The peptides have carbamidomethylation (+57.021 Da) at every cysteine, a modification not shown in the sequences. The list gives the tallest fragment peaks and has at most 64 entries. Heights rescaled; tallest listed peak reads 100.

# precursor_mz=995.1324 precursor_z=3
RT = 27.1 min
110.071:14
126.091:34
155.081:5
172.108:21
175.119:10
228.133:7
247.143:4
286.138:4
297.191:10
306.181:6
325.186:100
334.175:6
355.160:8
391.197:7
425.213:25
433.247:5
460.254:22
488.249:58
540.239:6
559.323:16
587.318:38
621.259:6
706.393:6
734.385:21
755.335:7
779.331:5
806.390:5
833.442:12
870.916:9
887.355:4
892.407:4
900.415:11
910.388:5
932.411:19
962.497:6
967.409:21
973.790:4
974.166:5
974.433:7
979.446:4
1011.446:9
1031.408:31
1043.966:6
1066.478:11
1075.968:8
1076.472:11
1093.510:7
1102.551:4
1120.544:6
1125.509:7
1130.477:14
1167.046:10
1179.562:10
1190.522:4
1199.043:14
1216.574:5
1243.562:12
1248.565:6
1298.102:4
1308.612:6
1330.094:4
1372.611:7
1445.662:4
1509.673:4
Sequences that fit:
1. PGK[Acetyl]YVFVEGTPEQHELVGSAM[Oxidation]EDSYR [very strong, 99%]
Mods: acetylation on K3 and oxidation on M21
Molecular formula: C131H195N33O45S
Calculated mass: 2982.3706 Da
Precursor error: +1.6 ppm
Bond coverage: 17 of 25
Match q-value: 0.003
Protein's organism: Streptomyces coelicolor
Fragment ions:
110.071:14 [imm H]
126.091:34 [imm K(ac)-NH3]
155.081:5 [b(2)]
172.108:21 [none]
175.119:10 [y(1)]
228.133:7 [internal-GK[Acetyl]]
247.143:4 [internal-VF]
286.138:4 [internal-VEG]
297.191:10 [a(3)]
306.181:6 [internal-K[Acetyl]Y-CO]
325.186:100 [b(3)]
334.175:6 [internal-K[Acetyl]Y]
355.160:8 [internal-PEQ]
391.197:7 [internal-GK[Acetyl]Y]
425.213:25 [y(3)]
433.247:5 [internal-K[Acetyl]YV]
460.254:22 [a(4)]
488.249:58 [b(4)]
540.239:6 [y(4)]
559.323:16 [a(5)]
587.318:38 [b(5)]
621.259:6 [internal-PEQHE]
706.393:6 [a(6)]
734.385:21 [b(6)]
755.335:7 [y(13)(2+)]
779.331:5 [none]
806.390:5 [b(14)(2+)]
833.442:12 [none]
870.916:9 [b(15)(2+)]
887.355:4 [y(7)]
892.407:4 [none]
900.415:11 [y(16)-CH4SO(2+)]
910.388:5 [y(8)-CH4SO]
932.411:19 [y(16)(2+)]
962.497:6 [b(8)]
967.409:21 [y(9)-CH4SO]
973.790:4 [precursor-CH4SO(3+)]
974.166:5 [none]
974.433:7 [none]
979.446:4 [y(18)-CH4SO(2+)]
1011.446:9 [y(18)(2+)]
1031.408:31 [y(9)]
1043.966:6 [y(19)-CH4SO(2+)]
1066.478:11 [y(10)-CH4SO]
1075.968:8 [y(19)(2+)]
1076.472:11 [y(19)(2+)+i]
1093.510:7 [none]
1102.551:4 [b(10)-H2O]
1120.544:6 [none]
1125.509:7 [y(20)(2+)]
1130.477:14 [y(10)]
1167.046:10 [none]
1179.562:10 [y(11)-CH4SO]
1190.522:4 [y(21)-NH3(2+)]
1199.043:14 [y(21)(2+)]
1216.574:5 [y(22)-CH4SO(2+)]
1243.562:12 [y(11)]
1248.565:6 [y(22)(2+)]
1298.102:4 [y(23)-CH4SO(2+)]
1308.612:6 [y(12)-CH4SO]
1330.094:4 [y(23)(2+)]
1372.611:7 [y(12)]
1445.662:4 [y(13)-CH4SO]
1509.673:4 [y(13)]

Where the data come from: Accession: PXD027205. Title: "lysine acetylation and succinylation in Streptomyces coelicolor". The specimen is from Streptomyces coelicolor. Experimental condition: strain: M145; material: mycelium cells; medium: TSB with 50 mM glucose; time: log phase, 2 days. The proteins had been digested by trypsin. Precursors were fragmented using HCD; instrument: Q Exactive HF-X.